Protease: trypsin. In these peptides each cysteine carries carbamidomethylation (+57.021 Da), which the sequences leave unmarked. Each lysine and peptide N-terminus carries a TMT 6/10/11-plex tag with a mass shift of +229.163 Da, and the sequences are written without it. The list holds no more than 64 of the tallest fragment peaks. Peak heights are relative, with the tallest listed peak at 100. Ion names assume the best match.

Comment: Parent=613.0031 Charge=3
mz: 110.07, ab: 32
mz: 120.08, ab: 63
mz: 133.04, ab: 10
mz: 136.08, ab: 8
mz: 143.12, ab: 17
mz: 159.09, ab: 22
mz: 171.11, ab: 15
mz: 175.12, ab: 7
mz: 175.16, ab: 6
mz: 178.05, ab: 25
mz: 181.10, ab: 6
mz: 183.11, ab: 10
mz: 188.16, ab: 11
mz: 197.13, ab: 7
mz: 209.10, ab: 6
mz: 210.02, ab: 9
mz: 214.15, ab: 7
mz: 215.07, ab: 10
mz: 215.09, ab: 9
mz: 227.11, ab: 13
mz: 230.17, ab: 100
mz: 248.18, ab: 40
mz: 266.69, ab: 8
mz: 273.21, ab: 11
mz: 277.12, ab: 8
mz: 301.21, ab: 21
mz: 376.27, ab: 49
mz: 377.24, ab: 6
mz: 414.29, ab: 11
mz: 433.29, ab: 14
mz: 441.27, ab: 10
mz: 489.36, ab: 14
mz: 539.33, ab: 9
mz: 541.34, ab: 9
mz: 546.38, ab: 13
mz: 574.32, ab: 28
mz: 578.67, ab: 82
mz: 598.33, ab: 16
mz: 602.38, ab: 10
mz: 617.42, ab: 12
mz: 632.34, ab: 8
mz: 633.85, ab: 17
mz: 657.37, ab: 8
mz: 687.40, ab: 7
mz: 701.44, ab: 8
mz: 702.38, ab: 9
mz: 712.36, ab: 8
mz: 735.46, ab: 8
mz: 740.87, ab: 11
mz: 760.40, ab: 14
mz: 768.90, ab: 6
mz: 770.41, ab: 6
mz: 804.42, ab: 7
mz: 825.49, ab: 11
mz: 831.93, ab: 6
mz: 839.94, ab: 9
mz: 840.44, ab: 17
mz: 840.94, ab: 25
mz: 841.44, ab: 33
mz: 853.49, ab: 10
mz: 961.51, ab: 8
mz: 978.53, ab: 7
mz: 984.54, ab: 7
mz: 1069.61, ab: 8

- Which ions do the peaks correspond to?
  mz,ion
230.17,whole tag
376.27,y1
574.32,b3
159.09,immonium W
301.21,b1
760.40,b4
273.21,a1
414.29,b2
602.38,y3-NH3
133.04,immonium C(cam)
961.51,y6-NH3
712.36,y9²⁺
632.34,y8²⁺
266.69,y2²⁺
978.53,y6
768.90,y10²⁺

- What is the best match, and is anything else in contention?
  ALCWVCAQSRK
Confidence in the match: firm, 99%
Close rivals: n/a

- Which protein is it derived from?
  E3 ubiquitin-protein ligase TRIM21 (TRIM21, P19474), residues 109 to 119.

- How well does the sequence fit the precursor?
  The m/z should be 613.0041 in theory, so the error is -1.6 ppm.

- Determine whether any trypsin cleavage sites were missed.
  Total missed: 1 (after R10).

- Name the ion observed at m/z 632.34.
  m/z 632.34 is assigned as y8²⁺, that is, the last 8 residues (WVCAQSRK), charge 2+.